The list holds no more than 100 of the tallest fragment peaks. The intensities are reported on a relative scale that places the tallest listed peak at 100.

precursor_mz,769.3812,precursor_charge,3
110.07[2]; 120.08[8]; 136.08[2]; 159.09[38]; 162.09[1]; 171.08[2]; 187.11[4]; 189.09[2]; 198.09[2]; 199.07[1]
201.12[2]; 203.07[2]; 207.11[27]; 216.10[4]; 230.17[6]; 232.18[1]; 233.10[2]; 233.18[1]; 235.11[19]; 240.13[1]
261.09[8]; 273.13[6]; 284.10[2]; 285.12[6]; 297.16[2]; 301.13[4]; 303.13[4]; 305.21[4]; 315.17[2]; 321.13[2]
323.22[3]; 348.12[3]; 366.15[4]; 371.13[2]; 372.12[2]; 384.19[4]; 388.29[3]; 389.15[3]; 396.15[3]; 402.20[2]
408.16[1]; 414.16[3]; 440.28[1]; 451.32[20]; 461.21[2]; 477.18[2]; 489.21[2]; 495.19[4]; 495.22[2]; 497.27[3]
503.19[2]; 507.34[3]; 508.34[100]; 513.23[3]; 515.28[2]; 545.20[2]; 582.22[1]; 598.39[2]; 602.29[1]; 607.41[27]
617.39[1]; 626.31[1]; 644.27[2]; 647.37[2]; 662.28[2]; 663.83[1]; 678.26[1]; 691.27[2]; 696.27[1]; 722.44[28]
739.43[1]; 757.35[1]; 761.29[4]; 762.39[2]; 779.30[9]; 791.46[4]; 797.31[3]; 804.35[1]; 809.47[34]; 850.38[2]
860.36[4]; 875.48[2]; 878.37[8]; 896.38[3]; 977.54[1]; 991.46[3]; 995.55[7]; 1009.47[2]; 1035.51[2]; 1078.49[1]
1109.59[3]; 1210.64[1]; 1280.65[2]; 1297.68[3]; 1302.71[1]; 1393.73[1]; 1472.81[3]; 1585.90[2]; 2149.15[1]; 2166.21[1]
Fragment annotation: 120.08 = immonium F, 159.09 = immonium W, 171.08 = internal ST-H2O, 189.09 = internal ST, 198.09 = internal TN-H2O, 201.12 = internal TV, 203.07 = internal SD, 207.11 = a2, 216.10 = internal TN, 233.10 = internal ME-CO, 235.11 = b2, 261.09 = internal ME, 273.13 = internal NW-CO, 285.12 = internal STN-H2O, 301.13 = internal NW, 303.13 = internal STN, 305.21 = intact tag, 315.17 = internal GGTV, 348.12 = internal MES, 366.15 = b3, 371.13 = internal WSD-H2O, 389.15 = internal WSD, 408.16 = internal FME, 451.32 = y1, 477.18 = b4-H2O, 489.21 = internal STNW, 495.19 = b4, 503.19 = internal NWSD, 508.34 = y2, 582.22 = b5, 607.41 = y3, 678.26 = b7-H2O, 696.27 = b7, 722.44 = y4, 779.30 = b8-H2O, 791.46 = y5-H2O, 797.31 = b8, 809.47 = y5, 878.37 = b9-H2O, 896.38 = b9, 977.54 = y6-H2O, 991.46 = b10-H2O, 995.55 = y6, 1009.47 = b10, 1078.49 = b11-H2O, 1109.59 = y7, 1210.64 = y8, 1280.65 = y9-NH3, 1297.68 = y9, 1393.73 = y10-NH3
Match: SFMESGGTVLSTNWSDVGK[+304.2071]
Confidence: almost certain
Modified residues: a TMTpro tag on K19
Molecular formula: C94[13C]7H157N23[15N]2O34S
Theoretical neutral mass: 2305.1221 Da
Error: -0.1 ppm
Matched intensity: 80%
Bond coverage: 16 of 18
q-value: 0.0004

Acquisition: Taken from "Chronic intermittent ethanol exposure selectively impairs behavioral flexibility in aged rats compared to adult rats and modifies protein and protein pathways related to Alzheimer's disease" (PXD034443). The sample under study is from Rattus norvegicus. The sample: material: hippocampus; time: young adult (8 weeks old at start); tmt mix: ethanol gavage and water gavage rats; fraction: 23. The protease used was trypsin. Measurements were performed with Q Exactive HF as the instrument.